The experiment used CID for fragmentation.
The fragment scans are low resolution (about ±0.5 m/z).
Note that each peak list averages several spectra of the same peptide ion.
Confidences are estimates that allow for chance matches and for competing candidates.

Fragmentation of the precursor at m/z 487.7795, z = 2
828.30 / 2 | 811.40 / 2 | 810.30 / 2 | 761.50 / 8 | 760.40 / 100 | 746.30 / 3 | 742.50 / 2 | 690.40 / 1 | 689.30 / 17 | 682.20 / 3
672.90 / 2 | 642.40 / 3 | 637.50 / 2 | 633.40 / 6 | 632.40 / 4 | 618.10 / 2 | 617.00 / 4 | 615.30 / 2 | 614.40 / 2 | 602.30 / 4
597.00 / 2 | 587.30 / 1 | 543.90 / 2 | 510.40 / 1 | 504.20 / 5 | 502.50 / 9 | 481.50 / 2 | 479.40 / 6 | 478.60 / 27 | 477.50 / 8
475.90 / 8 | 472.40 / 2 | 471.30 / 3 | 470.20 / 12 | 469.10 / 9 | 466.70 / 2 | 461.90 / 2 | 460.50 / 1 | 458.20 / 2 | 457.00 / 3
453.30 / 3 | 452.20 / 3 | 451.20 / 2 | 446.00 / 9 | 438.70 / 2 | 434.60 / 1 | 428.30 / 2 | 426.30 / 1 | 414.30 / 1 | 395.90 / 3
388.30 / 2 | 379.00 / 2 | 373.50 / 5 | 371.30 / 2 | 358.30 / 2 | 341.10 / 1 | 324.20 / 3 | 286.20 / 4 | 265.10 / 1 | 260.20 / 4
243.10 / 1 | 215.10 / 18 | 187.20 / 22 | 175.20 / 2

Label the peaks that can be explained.
a2 at 187.20 | b2 at 215.10 | y2 at 260.20 | b3 at 286.20 | b5-H2O at 470.20 | b5-H2O isotope at 471.30 | prec-H2O^2+ at 478.60 | y5 at 602.30 | y6 at 689.30 | y6 isotope at 690.40 | y7-H2O at 742.50 | y7 at 760.40 | y7 isotope at 761.50

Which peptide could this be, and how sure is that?
TLASDVQLK
Certainty: very strong
Alternatives: n/a

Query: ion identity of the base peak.
Assignment for m/z 760.40: y7, i.e. the last 7 residues (ASDVQLK), charge 1+.